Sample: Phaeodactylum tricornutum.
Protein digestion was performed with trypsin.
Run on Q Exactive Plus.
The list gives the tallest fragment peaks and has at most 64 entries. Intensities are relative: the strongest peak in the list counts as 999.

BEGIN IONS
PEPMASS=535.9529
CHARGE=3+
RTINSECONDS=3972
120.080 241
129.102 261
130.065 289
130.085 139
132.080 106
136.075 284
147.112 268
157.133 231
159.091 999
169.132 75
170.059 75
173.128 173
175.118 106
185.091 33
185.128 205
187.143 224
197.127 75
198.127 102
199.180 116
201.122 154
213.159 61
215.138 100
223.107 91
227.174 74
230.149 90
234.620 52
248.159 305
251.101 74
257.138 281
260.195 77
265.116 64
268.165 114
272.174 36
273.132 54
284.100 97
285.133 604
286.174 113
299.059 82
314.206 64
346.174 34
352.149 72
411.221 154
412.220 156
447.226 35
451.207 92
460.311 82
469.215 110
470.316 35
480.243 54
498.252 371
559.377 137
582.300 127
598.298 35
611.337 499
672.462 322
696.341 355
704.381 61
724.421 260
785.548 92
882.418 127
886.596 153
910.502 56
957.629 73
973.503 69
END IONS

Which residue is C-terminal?
Lysine, K.

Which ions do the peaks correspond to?
y1 +K at 147.11, y2 +T at 248.16, y3 +Y at 411.22, y4 +S at 498.25, y5 +I at 611.34, y6 +L at 724.42, y7 +W at 910.50, b2 +HF at 285.13, b4 +PS at 469.22, b5 +L at 582.30, b6 +N at 696.34, b7 +W at 882.42, y1-H2O at 129.10, y1-NH3 at 130.09, y2-H2O at 230.15, y4-H2O at 480.24, b4-H2O at 451.21, a2 at 257.14, SL-CO internal at 173.13, PS internal at 185.09, LI-CO internal at 199.18, SL internal at 201.12, SY-CO internal at 223.11, LI internal at 227.17, SY internal at 251.10, YT internal at 265.12, LIS internal at 314.21, SYT internal at 352.15, PSLN internal at 412.22, PSLNW internal at 598.30, imm F at 120.08, imm Y at 136.08, imm W at 159.09

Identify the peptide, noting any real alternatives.
1) HFPSLNWLISYTK (0.99)
Likely co-fragmented peptide: LATIIVSLLK (2+, m/z 535.86): b2 at 185.13, y2 at 260.20, b3 at 286.17, y4 at 460.31, y5 at 559.38, y6 at 672.46, y7 at 785.55, y8 at 886.60, y9 at 957.63